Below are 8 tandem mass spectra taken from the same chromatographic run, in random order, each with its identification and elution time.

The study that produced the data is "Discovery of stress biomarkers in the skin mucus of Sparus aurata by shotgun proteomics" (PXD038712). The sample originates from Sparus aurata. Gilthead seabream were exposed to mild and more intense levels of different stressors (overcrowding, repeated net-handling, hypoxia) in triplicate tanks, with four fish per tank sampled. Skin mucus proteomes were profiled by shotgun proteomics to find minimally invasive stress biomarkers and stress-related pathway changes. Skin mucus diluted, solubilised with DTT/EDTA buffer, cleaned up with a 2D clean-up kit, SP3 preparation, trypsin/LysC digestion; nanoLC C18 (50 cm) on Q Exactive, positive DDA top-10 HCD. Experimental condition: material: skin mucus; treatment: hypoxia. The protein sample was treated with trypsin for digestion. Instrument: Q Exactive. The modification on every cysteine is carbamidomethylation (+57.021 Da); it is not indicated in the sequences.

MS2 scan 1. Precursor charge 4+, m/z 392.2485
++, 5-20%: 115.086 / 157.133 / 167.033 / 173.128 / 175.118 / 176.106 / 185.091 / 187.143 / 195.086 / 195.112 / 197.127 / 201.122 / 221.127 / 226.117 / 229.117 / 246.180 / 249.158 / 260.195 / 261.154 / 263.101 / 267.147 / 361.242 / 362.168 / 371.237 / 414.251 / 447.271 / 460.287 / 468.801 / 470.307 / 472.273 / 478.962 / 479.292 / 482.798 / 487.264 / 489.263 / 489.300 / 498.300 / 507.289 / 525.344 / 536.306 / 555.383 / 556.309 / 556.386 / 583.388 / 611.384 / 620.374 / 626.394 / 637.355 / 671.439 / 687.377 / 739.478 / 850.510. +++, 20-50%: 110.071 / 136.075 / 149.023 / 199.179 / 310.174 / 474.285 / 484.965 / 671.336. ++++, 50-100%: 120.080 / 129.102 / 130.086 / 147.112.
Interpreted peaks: y1-H2O (129.102), y1-NH3 (130.086), y1 (147.112), a2 (199.179), y2 (260.195), y3 (361.242), y7++ (414.251), y11+++ (447.271), y4-NH3 (472.273), b8-NH3++ (474.285), b8++ (482.798), y12+++ (484.965), y4 (489.300), internal LREV (498.300), a5 (583.388), b5 (611.384), b6 (739.478)
ID: LLREVKPQIQTLK
Confidence in the match: 99%
RT: 61.6 min

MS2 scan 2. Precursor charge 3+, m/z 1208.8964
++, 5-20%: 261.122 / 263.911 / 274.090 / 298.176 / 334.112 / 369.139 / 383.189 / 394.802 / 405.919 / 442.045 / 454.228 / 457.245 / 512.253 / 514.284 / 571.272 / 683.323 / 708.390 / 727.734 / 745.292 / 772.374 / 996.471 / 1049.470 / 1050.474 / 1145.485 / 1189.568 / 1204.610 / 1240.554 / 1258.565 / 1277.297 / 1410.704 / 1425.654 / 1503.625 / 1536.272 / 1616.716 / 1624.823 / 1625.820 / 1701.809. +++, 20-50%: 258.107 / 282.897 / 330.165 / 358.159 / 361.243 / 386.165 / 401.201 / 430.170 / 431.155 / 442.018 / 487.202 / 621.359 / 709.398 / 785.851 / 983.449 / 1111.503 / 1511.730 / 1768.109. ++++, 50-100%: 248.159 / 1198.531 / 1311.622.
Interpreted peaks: y2 (248.159), internal QE (258.107), internal PY (261.122), b3 (330.165), internal DLE (358.159), y3 (361.243), internal QQE (386.165), internal DLEE (487.202), y5 (621.359), b6-H2O (683.323), y6 (708.390), b7 (772.374), y8 (983.449), y9 (1111.503), b10 (1145.485), y10 (1198.531), b11-H2O (1240.554), b11 (1258.565), y11 (1311.622), y12 (1410.704), y13 (1511.730), y14 (1624.823), y14 iso1 (1625.820)
ID: TIDLEEAEDEIEDIQQEITVLSQCDSPYITK
Confidence in the match: 90%
RT: 154.1 min

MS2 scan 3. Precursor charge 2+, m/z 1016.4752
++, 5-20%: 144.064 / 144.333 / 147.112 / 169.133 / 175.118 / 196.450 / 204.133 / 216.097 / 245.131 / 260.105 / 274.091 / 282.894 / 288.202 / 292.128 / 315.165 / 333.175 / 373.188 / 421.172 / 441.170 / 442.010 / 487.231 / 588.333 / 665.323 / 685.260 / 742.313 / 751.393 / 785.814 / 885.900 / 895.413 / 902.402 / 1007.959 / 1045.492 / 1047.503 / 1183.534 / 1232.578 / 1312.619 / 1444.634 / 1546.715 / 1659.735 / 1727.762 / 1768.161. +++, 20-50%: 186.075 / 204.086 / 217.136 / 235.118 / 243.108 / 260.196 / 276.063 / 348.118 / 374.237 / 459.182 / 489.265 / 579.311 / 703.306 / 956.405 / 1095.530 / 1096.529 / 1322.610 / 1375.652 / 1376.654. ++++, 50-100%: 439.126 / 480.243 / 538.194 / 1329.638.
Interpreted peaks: y1 (147.112), a2 (217.136), b2 (245.131), y2 (260.196), b3 (373.188), y3 (374.237), internal QEY (421.172), internal QNTD (459.182), b4 (487.231), y4 (489.265), y5 (588.333), y11++ (665.323), b6 (703.306), internal PHSQEY (742.313), y6 (751.393), y15-NH3++ (885.900), parent-NH3++ (1007.959), y9 (1095.530), y9 iso1 (1096.529), y10 (1232.578), y11-NH3 (1312.619), y11 (1329.638), y14 (1659.735)
ID: IMQNTDPHSQEYVDNLK
Confidence in the match: 99%
RT: 53.0 min

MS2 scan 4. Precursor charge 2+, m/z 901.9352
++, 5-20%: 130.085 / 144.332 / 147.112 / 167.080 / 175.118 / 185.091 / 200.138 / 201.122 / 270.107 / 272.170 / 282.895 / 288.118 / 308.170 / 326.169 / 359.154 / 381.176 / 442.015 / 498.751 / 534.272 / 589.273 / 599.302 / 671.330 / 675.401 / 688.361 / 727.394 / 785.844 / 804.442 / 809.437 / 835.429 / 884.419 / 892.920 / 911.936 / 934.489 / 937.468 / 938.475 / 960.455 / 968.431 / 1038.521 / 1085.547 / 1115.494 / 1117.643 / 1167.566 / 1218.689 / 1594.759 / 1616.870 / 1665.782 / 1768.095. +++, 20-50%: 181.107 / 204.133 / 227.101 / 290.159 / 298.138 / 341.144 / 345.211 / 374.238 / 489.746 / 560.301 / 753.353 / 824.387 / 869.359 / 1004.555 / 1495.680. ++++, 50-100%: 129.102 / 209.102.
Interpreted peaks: y1-H2O (129.102), y1-NH3 (130.085), y1 (147.112), a2 (181.107), y2 (204.133), b2 (209.102), b3-H2O (290.159), b3 (308.170), y4 (374.238), y6 (560.301), y7-NH3 (671.330), y7 (688.361), y16-H2O++ (824.387), y8 (835.429), b8 (869.359), parent-H2O++ (892.920), y9 (934.489), b9 (968.431), b10 (1115.494), y14 (1495.680), y15 (1594.759), y16 (1665.782)
ID: HAVSDETEVFQGEGLGK
Confidence in the match: 99%
RT: 62.6 min

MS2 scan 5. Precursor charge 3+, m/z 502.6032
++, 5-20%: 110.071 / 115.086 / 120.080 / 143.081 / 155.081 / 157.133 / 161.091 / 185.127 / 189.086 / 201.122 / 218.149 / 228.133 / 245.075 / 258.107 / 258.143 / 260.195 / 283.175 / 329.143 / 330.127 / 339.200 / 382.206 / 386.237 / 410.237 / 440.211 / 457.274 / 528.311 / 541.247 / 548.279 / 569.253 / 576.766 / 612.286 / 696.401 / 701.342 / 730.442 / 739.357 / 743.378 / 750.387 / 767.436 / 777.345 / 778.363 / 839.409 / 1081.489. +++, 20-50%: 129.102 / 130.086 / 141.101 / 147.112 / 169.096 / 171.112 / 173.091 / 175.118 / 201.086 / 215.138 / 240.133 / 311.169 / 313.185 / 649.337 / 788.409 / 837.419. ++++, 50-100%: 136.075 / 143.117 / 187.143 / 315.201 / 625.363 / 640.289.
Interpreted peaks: y1-H2O (129.102), y1-NH3 (130.086), y1 (147.112), a2 (173.091), b2 (201.086), y2-NH3 (201.122), y2 (218.149), internal APA (240.133), internal APAA (311.169), y7++ (313.185), y3 (315.201), b3 (330.127), internal PAAV (339.200), y4 (386.237), internal PAAVA (410.237), y5 (457.274), y6 (528.311), b6 (569.253), y7 (625.363), b7 (640.289), y8 (696.401), b8 (739.357), y9 (767.436)
ID: AEEAPAAVAAPAAAPAK
Confidence in the match: 99%
Looks chimeric with: GILAADESTGTMGKR/3 at m/z 502.92, with b2 (171.112), y1 (175.118), y6 (649.337), y7 (750.387), y8 (837.419), y10 (1081.489)
RT: 38.3 min

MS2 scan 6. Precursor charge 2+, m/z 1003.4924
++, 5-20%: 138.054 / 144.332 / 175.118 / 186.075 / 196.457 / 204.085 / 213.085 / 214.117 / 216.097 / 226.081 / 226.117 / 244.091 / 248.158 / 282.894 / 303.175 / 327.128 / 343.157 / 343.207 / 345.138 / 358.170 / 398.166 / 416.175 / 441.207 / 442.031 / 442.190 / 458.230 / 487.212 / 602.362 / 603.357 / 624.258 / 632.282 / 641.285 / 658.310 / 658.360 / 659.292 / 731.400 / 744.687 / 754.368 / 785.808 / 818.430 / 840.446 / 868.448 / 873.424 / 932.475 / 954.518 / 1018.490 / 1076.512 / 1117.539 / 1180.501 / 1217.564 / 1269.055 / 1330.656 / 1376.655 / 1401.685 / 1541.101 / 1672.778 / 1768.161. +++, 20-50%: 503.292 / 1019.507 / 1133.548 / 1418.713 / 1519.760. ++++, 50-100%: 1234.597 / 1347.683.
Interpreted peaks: y1 (175.118), internal VN (214.117), internal TN (216.097), internal NE-H2O (226.081), b3-H2O (226.117), internal NE (244.091), y2 (303.175), internal NET-H2O (327.128), internal VNE (343.157), internal NET (345.138), b4 (358.170), internal NETA (416.175), b5 (487.212), y4 (503.292), y5 (602.362), b7-H2O (641.285), b7 (659.292), y6 (731.400), b8-H2O (754.368), y7 (818.430), b9 (873.424), y8 (932.475), y9 (1019.507), y10 (1133.548), y11-NH3 (1217.564), y11 (1234.597), y12-NH3 (1330.656), y12 (1347.683), y13-NH3 (1401.685), y13 (1418.713), y14 (1519.760)
ID: GSVNETAITNSNSEVSIQR
Confidence in the match: 99%
RT: 56.7 min

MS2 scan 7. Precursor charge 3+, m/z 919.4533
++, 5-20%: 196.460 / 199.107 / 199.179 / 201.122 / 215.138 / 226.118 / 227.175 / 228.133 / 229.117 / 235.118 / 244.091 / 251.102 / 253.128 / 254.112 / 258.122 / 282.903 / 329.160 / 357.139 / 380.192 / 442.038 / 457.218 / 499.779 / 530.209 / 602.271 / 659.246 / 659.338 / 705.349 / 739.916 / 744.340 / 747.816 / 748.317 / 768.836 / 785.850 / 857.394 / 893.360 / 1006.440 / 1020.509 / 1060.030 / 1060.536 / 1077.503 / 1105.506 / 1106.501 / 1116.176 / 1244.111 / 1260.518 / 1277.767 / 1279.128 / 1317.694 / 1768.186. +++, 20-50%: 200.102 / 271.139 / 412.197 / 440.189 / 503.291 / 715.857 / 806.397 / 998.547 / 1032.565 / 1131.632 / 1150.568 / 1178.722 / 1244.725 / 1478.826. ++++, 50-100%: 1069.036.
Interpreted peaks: internal LL-CO (199.179), b2 (200.102), internal LT (215.138), internal LL (227.175), internal PH (235.118), b3-H2O (253.128), b3-NH3 (254.112), internal AW (258.122), b3 (271.139), internal AAW (329.160), b4-NH3 (440.189), b4 (457.218), y4 (503.291), internal PSETD (530.209), b5-H2O (602.271), internal PSETDE (659.246), y6 (705.349), y13++ (739.916), b13-H2O++ (747.816), b13-H2O++ iso1 (748.317), y7 (806.397), y18++ (1020.509), y9 (1032.565), y19-H2O++ (1060.030), y19-H2O++ iso1 (1060.536), y19++ (1069.036), y10 (1131.632), y20++ (1150.568), y11 (1244.725), b11-H2O (1260.518), y22++ (1279.128), y13 (1478.826)
ID: QAAWYPSETDEPHLVLLTSDNTIR
Confidence in the match: 99%
RT: 129.2 min

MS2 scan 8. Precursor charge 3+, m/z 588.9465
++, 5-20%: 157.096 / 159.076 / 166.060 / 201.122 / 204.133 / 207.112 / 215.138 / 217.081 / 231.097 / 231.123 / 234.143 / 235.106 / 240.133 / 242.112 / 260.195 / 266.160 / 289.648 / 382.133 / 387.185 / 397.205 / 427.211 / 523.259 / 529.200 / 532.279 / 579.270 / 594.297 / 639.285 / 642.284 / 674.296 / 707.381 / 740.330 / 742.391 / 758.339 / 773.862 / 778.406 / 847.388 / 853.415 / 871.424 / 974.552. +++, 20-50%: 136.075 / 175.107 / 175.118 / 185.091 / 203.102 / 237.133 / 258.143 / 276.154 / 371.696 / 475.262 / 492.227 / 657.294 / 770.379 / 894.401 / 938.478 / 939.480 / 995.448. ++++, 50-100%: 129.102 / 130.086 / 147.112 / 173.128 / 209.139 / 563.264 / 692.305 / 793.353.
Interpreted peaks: y1-H2O (129.102), y1-NH3 (130.086), y1 (147.112), internal AS (159.076), y3++ (203.102), internal LT (215.138), internal SE (217.081), internal TE (231.097), y2-H2O (258.143), b2 (266.160), y2 (276.154), internal HED (382.133), y3-H2O (387.185), b7-H2O++ (427.211), y4 (492.227), internal HEDF (529.200), y5 (563.264), b5-H2O (639.285), b5 (657.294), y6-H2O (674.296), y6 (692.305), b6 (770.379), y7 (793.353), b7-H2O (853.415), b7 (871.424), y8 (894.401), y9 (995.448)
ID: KHEDFLTTTEASEEK
Confidence in the match: 99%
RT: 36.5 min